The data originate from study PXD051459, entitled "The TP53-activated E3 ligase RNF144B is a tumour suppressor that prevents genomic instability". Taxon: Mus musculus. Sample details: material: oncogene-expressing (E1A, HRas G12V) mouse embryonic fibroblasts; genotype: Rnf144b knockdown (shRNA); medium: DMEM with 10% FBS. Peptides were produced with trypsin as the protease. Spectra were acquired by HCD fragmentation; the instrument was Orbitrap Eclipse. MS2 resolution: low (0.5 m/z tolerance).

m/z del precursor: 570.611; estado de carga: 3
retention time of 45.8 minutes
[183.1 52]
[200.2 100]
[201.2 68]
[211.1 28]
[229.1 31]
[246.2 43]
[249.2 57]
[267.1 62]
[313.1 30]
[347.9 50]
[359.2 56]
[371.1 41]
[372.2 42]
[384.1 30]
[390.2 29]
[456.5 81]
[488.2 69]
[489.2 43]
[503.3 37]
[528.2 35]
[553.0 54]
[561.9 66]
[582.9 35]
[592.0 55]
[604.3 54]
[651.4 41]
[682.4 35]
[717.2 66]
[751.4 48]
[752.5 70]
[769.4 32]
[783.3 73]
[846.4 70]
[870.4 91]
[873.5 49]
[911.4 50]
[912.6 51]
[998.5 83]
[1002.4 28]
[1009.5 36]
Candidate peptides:
- AQITNPSGASTEC(+57.02)FVK (99%)
Mods: carbamidomethylation on C13; Chemical formula: C72H116N20O26S; Backbone bonds with an ion: 8 of 15; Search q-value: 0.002; From protein: Filamin-B (Flnb, Q80X90); Organism: Mus musculus; Observed mass: 1708.811 Da
What each peak is: 200.2 b(2), 246.2 y(2), 528.2 b(5), 592.0 y(11)++, 682.4 y(5), 769.4 b(8), 783.3 y(6), 870.4 y(7), 998.5 y(9)